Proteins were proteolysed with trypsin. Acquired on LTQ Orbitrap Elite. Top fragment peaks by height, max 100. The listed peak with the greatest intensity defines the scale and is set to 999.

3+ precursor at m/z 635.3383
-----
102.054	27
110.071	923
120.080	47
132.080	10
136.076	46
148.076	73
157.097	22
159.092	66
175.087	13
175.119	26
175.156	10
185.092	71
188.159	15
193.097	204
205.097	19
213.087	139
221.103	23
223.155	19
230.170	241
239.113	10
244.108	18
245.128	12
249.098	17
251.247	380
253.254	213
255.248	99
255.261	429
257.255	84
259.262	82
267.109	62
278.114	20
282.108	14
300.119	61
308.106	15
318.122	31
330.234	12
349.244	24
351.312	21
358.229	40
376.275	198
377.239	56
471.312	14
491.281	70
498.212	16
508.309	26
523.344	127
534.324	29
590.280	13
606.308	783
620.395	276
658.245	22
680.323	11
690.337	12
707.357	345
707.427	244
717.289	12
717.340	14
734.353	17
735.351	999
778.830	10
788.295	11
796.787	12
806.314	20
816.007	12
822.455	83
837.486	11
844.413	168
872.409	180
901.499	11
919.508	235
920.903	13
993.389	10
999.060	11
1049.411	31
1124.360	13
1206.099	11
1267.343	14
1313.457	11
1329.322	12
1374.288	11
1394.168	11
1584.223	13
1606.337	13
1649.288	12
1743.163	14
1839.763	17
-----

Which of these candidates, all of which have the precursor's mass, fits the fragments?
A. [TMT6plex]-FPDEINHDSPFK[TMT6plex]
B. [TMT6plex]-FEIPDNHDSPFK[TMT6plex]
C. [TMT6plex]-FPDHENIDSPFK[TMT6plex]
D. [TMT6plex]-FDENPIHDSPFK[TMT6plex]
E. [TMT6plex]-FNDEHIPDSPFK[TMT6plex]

Answer: E ([TMT6plex]-FNDEHIPDSPFK[TMT6plex]). The b and y ion matches total 6 for A, 6 for B, 6 for C, 7 for D and 12 for E.

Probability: 99%
Explained peaks:
mz,ion
376.28,y1
523.34,y2
620.40,y3
707.43,y4
822.46,y5
919.51,y6
707.36,y10²⁺
377.24,b1
491.28,b2
606.31,b3
735.35,b4
872.41,b5
901.50,y6-H2O
717.34,b4-H2O
590.28,b8-H2O²⁺
349.24,a1
844.41,a5
157.10,int. SP-CO
185.09,int. SP
213.09,int. PD
239.11,int. EH-CO
245.13,int. PF
249.10,int. EH-H2O
267.11,int. EH
282.11,int. PDS-H2O
300.12,int. PDS
102.05,imm E
110.07,imm H
120.08,imm F
230.17,whole tag